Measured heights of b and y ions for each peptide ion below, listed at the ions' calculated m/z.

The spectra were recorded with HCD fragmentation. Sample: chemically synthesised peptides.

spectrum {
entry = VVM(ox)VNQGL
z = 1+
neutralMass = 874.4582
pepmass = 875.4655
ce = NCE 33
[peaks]
199.144:14 (b2)
317.182:6 (y3)
346.180:100 (b3)
431.225:7 (y4)
445.248:12 (b4)
530.293:3 (y5)
559.291:7 (b5)
677.329:2 (y6)
687.349:5 (b6)
}

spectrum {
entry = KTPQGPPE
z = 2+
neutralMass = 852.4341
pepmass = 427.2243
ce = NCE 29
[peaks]
230.150:31 (b2)
245.113:100 (y2)
305.171:12 (b6 2+)
342.166:37 (y3)
399.187:38 (y4)
512.283:32 (b5)
609.336:13 (b6)
624.299:47 (y6)
725.346:8 (y7)
}

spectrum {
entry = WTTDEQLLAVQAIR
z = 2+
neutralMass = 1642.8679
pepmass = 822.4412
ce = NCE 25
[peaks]
175.119:16 (y1)
288.134:27 (b2)
288.203:10 (y2)
359.240:22 (y3)
389.182:2 (b3)
487.299:54 (y4)
504.209:12 (b4)
586.367:49 (y5)
633.251:13 (b5)
657.404:100 (y6)
678.878:5 (y12 2+)
729.402:3 (y13 2+)
761.310:12 (b6)
770.488:85 (y7)
874.394:14 (b7)
883.572:51 (y8)
987.478:11 (b8)
1011.631:33 (y9)
1058.515:8 (b9)
1140.674:16 (y10)
1157.584:6 (b10)
1255.700:18 (y11)
1285.642:2 (b11)
1356.748:39 (y12)
1457.796:8 (y13)
1469.763:2 (b13)
}

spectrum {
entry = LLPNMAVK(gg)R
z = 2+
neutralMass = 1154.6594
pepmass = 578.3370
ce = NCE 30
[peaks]
175.119:5 (y1)
227.175:12 (b2)
416.727:1 (y6 2+)
417.257:3 (y2)
465.253:100 (y7 2+)
516.325:7 (y3)
521.795:4 (y8 2+)
587.362:13 (y4)
718.403:15 (y5)
832.446:14 (y6)
929.499:36 (y7)
}

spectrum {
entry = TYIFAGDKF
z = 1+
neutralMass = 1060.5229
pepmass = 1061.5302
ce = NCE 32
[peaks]
265.118:100 (b2)
294.181:27 (y2)
378.202:67 (b3)
409.208:11 (y3)
466.230:31 (y4)
525.271:14 (b4)
537.267:43 (y5)
596.308:6 (b5)
684.335:46 (y6)
797.419:16 (y7)
}

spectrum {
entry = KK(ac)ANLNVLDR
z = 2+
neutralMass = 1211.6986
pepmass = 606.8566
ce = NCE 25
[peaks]
175.119:26 (y1)
290.146:4 (y2)
299.208:22 (b2)
403.230:6 (y3)
542.809:38 (y9 2+)
616.341:14 (y5)
729.425:6 (y6)
843.468:22 (y7)
914.505:100 (y8)
923.567:4 (b8)
1038.594:20 (b9)
1084.611:66 (y9)
}

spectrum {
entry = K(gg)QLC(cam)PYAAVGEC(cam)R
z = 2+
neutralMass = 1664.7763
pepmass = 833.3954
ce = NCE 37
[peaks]
175.119:9 (y1)
335.150:15 (y2)
371.204:8 (b2)
484.288:16 (b3)
521.214:16 (y4)
620.282:7 (y5)
691.319:16 (y6)
762.356:14 (y7)
925.420:8 (y8)
1022.472:100 (y9)
1182.503:34 (y10)
1295.587:44 (y11)
}

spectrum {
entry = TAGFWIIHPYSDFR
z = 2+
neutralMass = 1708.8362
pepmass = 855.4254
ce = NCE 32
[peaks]
173.092:9 (b2)
175.119:13 (y1)
230.114:23 (b3)
322.187:69 (y2)
377.182:17 (b4)
461.214:9 (y7 2+)
512.274:3 (b9 2+)
524.246:5 (y4)
563.261:21 (b5)
574.298:3 (y9 2+)
667.338:11 (y10 2+)
676.345:19 (b6)
687.310:4 (y5)
740.872:5 (y11 2+)
769.383:4 (y12 2+)
784.362:100 (y6)
789.429:7 (b7)
921.421:65 (y7)
926.488:14 (b8)
1034.505:53 (y8)
1147.589:29 (y9)
1333.669:17 (y10)
1388.663:6 (b12)
1537.759:2 (y12)
}